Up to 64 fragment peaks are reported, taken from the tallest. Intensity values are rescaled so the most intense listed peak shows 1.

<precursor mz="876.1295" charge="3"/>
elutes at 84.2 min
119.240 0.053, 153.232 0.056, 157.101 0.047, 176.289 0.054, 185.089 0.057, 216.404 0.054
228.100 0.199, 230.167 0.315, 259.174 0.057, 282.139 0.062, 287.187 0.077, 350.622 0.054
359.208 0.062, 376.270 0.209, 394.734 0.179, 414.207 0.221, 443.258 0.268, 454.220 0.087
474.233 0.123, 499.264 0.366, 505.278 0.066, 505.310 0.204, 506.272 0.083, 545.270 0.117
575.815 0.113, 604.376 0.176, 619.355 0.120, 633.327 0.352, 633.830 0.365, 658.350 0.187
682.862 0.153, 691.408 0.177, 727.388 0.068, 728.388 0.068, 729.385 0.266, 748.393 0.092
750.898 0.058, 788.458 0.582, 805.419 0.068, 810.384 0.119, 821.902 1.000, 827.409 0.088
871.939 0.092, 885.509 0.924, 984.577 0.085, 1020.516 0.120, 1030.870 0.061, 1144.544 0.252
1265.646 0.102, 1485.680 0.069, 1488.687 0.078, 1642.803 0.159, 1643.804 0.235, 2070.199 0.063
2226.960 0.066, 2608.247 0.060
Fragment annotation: {"376.270": "y1 +K[TMT6plex]", "505.310": "y2 +E", "604.376": "y3 +V", "691.408": "y4 +S", "788.458": "y5 +P", "394.734": "y5^2", "885.509": "y6 +P", "443.258": "y6^2", "984.577": "y7 +V", "287.187": "b1 +[TMT6plex]-G", "499.264": "b3 +PN[Deamidated]", "827.409": "b6 +GRD", "414.207": "b6^2", "575.815": "b9^2 +PLL", "1265.646": "b10 +D", "633.327": "b10^2", "682.862": "b11^2 +V", "1642.803": "b13 +YD", "821.902": "b13^2", "810.384": "b6-NH3", "454.220": "b7-NH3^2", "1020.516": "b8-NH3", "185.089": "internal PS", "282.139": "internal PPS", "230.167": "tag ion", "633.830": "b10^2 isotope", "1643.804": "b13 isotope"}
Proposed peptide: [TMT6plex]-GPN[Deamidated]GRDPLLDVYDVPPSVEK[TMT6plex]
Certainty: secure
Modified residues: a TMT 6/10/11-plex tag on the N-terminus, deamidation on N3 and a TMT 6/10/11-plex tag on K20
Theoretical neutral mass: 2625.4056 Da
Precursor mass error: -14.8 ppm
Share of listed intensity explained: 72%
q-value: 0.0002
Protein: Breast cancer anti-estrogen resistance protein 1 (Bcar1, Q61140)
Measured neutral mass: 2625.367 Da
Residues the ladder does not order: P2-N3, G4-D6, P7-L9, Y12-D13

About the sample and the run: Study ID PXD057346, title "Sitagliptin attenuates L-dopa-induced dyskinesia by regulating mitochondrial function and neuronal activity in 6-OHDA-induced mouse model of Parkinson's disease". Sample origin: Mus musculus. Experimental condition: run type: fraction series; material: striatum; mixed conditions: vehicle + L-dopa and sitagliptin + L-dopa; fraction: fraction 09. Protease used: trypsin. Mass spectrometer: Orbitrap Exploris 240. Fragmentation method: HCD.